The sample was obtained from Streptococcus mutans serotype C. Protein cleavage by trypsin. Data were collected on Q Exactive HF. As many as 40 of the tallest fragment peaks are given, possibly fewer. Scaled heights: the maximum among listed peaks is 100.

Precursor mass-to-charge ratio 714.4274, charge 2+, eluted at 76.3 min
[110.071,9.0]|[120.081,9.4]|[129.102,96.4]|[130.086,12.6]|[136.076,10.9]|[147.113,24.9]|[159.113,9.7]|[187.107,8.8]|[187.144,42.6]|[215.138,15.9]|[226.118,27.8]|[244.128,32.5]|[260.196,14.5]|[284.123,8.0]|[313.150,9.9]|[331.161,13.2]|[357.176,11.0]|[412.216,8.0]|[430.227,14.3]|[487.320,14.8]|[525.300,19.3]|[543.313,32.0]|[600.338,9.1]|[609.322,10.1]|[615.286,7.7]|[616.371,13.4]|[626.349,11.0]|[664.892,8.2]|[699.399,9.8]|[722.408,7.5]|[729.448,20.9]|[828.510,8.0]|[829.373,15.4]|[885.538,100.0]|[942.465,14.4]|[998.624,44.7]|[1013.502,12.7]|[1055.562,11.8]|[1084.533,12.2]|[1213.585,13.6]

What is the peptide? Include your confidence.
VSDKIGVIENLLK, probability 0.99

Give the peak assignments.
mz,ion
885.54,y8+
129.10,y1-H2O+
998.62,y9+
244.13,DK internal
543.31,b5+
147.11,y1+
729.45,y6+
525.30,b5-H2O+
487.32,y4+
260.20,y2+
430.23,b4+
616.37,y5+
331.16,SDK internal
130.09,y1-NH3+
1055.56,b10+
357.18,IEN internal
313.15,SDK-H2O internal
699.40,b7+
159.11,a2+
600.34,b6+
187.11,b2+
664.89,y12++
284.12,b3-H2O+
828.51,y7+
412.22,b4-H2O+

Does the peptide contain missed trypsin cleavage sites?
1 found, after K4.

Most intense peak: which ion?
The peak at m/z 885.538 is the ion y8+, which here means the last 8 residues (GVIENLLK), charge 1+.

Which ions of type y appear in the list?
y1, y2, y4, y5, y6, y7, y8, y9 and y12.

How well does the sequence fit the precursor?
The calculated m/z equals 714.4270; accordingly, the error equals +0.5 ppm.